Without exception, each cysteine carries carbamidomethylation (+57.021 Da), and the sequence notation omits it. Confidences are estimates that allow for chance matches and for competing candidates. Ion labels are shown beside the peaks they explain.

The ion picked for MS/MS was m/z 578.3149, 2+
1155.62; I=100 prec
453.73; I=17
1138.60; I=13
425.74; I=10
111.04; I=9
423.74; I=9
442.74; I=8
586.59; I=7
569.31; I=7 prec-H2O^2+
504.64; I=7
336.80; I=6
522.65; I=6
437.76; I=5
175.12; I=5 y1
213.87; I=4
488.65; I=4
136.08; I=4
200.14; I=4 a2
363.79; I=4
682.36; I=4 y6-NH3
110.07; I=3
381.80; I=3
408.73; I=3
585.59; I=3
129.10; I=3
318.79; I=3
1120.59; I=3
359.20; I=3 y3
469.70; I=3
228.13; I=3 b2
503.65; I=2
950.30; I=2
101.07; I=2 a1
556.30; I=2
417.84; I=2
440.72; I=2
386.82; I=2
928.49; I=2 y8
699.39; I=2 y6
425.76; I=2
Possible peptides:
  QVQTPSRPSR | 90%
Precursor mass error: -0.3 ppm; Intensity explained: 46%; Bond coverage: 4 of 9; Order taken from the database: Q1-V2, Q3-T4, P5-R7, P8-S9

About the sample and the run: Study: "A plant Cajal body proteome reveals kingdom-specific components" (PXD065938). The sample analysed here came from Nicotiana benthamiana. Conditions of this sample: material: leaf; extract: streptavidin-enriched biotinylated proteins; treatment: biotin labelling; method: Q Exactive HF, top7; pooled peak list. enzyme=trypsin. Multiply charged fragments may be listed at their singly charged m/z, since the data were charge-deconvoluted.